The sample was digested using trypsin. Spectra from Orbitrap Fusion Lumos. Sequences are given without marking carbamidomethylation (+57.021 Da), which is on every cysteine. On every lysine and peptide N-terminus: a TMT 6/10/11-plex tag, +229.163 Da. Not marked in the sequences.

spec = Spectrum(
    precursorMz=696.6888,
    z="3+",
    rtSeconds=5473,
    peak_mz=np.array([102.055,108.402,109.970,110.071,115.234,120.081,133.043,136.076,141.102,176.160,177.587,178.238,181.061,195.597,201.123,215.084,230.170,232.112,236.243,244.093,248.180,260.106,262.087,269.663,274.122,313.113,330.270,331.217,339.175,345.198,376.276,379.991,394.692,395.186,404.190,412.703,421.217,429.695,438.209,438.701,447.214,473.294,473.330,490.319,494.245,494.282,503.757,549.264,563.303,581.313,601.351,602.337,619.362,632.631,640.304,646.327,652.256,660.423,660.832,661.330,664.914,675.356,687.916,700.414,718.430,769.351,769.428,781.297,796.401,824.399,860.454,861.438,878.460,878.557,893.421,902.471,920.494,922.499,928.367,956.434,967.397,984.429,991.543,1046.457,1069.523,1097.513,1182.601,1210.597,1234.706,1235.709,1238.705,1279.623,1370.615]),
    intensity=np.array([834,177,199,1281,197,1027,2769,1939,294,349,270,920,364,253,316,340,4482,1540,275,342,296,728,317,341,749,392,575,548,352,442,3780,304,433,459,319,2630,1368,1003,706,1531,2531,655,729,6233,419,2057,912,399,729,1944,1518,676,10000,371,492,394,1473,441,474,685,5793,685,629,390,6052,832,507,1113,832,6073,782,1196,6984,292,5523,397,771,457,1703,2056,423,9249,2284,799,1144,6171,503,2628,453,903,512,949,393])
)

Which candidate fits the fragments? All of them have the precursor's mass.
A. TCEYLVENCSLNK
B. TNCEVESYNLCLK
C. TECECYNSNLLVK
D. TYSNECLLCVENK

Option D.

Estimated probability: 99%
Fragment annotation: imm(E) (102.055), imm(C(cam)) (133.043), imm(Y) (136.076), whole tag (230.170), CV-CO internal (232.112), NE internal (244.093), CV internal (260.106), CL internal (274.122), b(1) (331.217), y(1) (376.276), y(2)-NH3 (473.294), y(2) (490.319), b(2) (494.282), b(3)-H2O (563.303), b(3) (581.313), y(3)-H2O (601.351), y(3)-NH3 (602.337), y(3) (619.362), y(4)-H2O (700.414), y(4) (718.430), a(5) (796.401), b(5) (824.399), y(5)-H2O (860.454), y(5)-NH3 (861.438), y(5) (878.460), a(6) (956.434), b(6)-NH3 (967.397), b(6) (984.429), y(6) (991.543), a(7) (1069.523), b(7) (1097.513), a(8) (1182.601), b(8) (1210.597)